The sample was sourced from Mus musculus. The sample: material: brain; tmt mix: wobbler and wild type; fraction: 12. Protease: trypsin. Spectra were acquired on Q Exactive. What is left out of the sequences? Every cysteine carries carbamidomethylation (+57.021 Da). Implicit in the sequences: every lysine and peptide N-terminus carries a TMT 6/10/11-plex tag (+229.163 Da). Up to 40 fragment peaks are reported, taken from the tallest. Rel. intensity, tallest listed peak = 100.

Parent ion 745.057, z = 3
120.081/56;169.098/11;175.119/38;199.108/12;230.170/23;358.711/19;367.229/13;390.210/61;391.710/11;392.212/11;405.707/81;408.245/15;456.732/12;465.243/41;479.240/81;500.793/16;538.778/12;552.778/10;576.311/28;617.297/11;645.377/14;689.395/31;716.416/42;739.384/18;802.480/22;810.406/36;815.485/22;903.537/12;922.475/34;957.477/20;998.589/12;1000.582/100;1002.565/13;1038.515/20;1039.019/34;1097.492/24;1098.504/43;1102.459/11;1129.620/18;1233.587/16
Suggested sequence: HQSGGNFFEPTLLSNVTR
Conf.: 99%
Other candidates: none close
Mods: only the fixed ones | Formula: C96[13C]4H154N27[15N]O30 | Calculated monoisotopic mass: 2232.1490 Da | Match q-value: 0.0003 | Species: Mus musculus | Precursor neutral mass: 2232.149 Da
Annotated peaks: 175.119 = y1 | 576.311 = y5 | 689.395 = y6 | 802.480 = y7 | 1000.582 = y9 | 500.793 = y9^2 | 1129.620 = y10 | 367.229 = b1 | 810.406 = b6 | 405.707 = b6^2 | 957.477 = b7 | 479.240 = b7^2 | 552.778 = b8^2 | 1233.587 = b9 | 617.297 = b9^2 | 739.384 = precursor-NH3^3 | 199.108 = int PT | 120.081 = immonium F | 230.170 = cleaved tag